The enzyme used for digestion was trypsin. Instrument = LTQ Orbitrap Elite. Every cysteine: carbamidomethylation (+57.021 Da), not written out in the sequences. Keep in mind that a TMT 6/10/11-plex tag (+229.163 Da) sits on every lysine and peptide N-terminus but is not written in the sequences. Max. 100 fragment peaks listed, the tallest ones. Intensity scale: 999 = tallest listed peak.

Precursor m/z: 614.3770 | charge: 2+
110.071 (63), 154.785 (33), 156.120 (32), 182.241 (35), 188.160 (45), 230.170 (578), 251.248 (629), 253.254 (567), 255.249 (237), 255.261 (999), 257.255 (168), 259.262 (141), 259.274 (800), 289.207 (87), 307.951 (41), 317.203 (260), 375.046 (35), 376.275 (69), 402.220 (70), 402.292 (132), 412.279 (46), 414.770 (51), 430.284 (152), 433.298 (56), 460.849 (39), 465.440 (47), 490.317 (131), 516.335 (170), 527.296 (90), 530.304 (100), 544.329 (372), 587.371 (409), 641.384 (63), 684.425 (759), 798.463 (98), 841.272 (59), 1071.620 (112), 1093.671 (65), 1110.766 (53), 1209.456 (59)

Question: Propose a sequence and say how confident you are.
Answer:
1. SLNPPGGK: confident

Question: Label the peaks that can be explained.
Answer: {"tag ion": 230.170, "a1": 289.207, "b1": 317.203, "y1": 376.275, "a2": 402.292, "b2-H2O": 412.279, "b2": 430.284, "y2": 433.298, "y3": 490.317, "a3": 516.335, "b3-NH3": 527.296, "b3": 544.329, "y4": 587.371, "b4": 641.384, "y5": 684.425, "y6": 798.463}

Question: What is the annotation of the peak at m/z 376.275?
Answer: Ion y1 is the peak at m/z 376.275: the last residue (K), charge 1+.

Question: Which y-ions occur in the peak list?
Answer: y1, y2, y3, y4, y5 and y6.

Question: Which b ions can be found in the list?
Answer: b1, b2, b3 and b4.